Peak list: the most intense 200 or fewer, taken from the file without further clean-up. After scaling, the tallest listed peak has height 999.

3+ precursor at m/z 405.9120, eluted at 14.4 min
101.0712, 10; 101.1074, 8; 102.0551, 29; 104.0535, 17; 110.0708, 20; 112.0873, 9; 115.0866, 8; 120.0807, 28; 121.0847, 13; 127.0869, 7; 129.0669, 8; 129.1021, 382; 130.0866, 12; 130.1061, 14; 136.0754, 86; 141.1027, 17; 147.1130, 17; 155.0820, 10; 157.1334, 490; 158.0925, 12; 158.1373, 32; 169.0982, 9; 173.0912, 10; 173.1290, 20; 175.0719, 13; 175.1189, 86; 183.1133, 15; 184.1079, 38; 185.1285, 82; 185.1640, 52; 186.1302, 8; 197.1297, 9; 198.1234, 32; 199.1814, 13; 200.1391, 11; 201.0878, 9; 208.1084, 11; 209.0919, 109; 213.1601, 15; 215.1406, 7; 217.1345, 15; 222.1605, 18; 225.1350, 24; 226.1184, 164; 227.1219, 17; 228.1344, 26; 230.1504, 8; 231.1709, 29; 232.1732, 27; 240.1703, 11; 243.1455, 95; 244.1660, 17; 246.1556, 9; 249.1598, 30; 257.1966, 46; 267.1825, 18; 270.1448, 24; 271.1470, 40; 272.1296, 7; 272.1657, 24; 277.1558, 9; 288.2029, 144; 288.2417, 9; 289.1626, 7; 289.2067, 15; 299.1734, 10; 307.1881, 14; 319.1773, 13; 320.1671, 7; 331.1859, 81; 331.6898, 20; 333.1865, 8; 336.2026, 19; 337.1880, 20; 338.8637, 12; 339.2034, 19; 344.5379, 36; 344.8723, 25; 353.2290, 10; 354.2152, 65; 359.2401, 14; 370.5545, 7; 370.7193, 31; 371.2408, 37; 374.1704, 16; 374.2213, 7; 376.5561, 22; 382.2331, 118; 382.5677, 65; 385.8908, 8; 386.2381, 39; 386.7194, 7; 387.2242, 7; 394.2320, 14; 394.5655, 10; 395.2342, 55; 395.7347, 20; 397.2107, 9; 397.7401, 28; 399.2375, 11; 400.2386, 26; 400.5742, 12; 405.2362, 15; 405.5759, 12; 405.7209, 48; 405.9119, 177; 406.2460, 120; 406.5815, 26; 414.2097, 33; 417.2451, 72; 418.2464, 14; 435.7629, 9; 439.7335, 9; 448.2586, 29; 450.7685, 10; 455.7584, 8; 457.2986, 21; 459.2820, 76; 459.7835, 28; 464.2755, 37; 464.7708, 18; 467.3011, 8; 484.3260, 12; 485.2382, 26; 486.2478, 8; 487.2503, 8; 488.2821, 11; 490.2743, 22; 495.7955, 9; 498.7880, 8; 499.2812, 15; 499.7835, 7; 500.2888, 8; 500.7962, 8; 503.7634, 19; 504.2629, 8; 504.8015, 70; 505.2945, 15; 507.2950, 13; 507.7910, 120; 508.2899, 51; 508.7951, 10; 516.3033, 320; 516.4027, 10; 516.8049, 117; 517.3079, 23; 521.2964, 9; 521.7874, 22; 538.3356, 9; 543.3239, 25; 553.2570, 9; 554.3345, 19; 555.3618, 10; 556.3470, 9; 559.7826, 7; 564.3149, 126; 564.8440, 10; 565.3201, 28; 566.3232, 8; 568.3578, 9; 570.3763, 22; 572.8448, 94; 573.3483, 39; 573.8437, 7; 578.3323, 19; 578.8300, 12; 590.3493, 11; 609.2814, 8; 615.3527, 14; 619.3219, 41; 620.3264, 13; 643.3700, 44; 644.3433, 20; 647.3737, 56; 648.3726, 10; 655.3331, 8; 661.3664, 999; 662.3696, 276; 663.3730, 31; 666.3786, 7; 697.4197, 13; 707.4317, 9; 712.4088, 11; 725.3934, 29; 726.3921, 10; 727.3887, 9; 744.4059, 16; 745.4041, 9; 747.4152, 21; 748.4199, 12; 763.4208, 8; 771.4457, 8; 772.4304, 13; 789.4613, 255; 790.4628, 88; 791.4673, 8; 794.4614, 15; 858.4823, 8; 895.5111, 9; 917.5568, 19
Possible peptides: {"ALNKKPFELR": "very strong, 99%"}
Mods: none; Elemental formula: C56H94N16O14; Calculated mass: 1214.7135 Da; Intensity explained: 62%; Bond coverage: 9 of 9; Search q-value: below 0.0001; Organism: Akkermansia muciniphila; Measured neutral mass: 1214.714 Da; Order taken from the database: none
Interpreted peaks: 175.1189 [y(1)]; 288.2029 [y(2)]; 417.2451 [y(3)]; 564.3149 [y(4)]; 661.3664 [y(5)]; 331.1859 [y(5)^2]; 789.4613 [y(6)]; 395.2342 [y(6)^2]; 917.5568 [y(7)]; 459.2820 [y(7)^2]; 516.3033 [y(8)^2]; 344.5379 [y(8)^3]; 572.8448 [y(9)^2]; 382.2331 [y(9)^3]; 185.1285 [b(2)]; 299.1734 [b(3)]; 555.3618 [b(5)]; 464.7708 [b(8)^2]; 158.0925 [y(1)-NH3]; 399.2375 [y(3)-H2O]; 644.3433 [y(5)-NH3]; 771.4457 [y(6)-H2O]; 772.4304 [y(6)-NH3]; 386.7194 [y(6)-NH3^2]; 450.7685 [y(7)-NH3^2]; 507.2950 [y(8)-H2O^2]; 507.7910 [y(8)-NH3^2]; 538.3356 [b(5)-NH3]; 455.7584 [b(8)-H2O^2]; 157.1334 [a(2)]; 405.9119 [precursor^3]; 200.1391 [int LN-CO]; 228.1344 [int LN]; 243.1455 [int NK]; 257.1966 [int KK]; 371.2408 [int NKK]; 374.1704 [int PFE]; 484.3260 [int LNKK]; 101.1074 [immonium K]; 102.0551 [immonium E]; 112.0873 [immonium R-NH3]; 120.0807 [immonium F]; 158.1373 [a(2) 13C]; 186.1302 [b(2) 13C]; 289.2067 [y(2) 13C]; 331.6898 [y(5)^2 13C]; 344.8723 [y(8)^3 13C]; 382.5677 [y(9)^3 13C]; 387.2242 [y(6)-NH3^2 13C]; 395.7347 [y(6)^2 13C]; 406.2460 [precursor^3 13C]; 406.5815 [precursor^3 13C2]; 418.2464 [y(3) 13C]; 459.7835 [y(7)^2 13C]; 508.2899 [y(8)-NH3^2 13C]; 508.7951 [y(8)-NH3^2 13C2]; 516.8049 [y(8)^2 13C]; 517.3079 [y(8)^2 13C2]; 565.3201 [y(4) 13C]; 566.3232 [y(4) 13C2]; 573.3483 [y(9)^2 13C]; 662.3696 [y(5) 13C]; 663.3730 [y(5) 13C2]; 790.4628 [y(6) 13C]; 791.4673 [y(6) 13C2]

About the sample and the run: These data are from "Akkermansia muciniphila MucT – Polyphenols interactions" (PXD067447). Species sampled: Akkermansia muciniphila ATCC BAA-835. Experimental condition: strain: MucT (ATCC BAA-835); material: cells; medium: basal medium; treatment: vehicle control; time: 21 h. Protein digestion was performed with trypsin. Fragmentation: HCD; instrument: Orbitrap Exploris 480.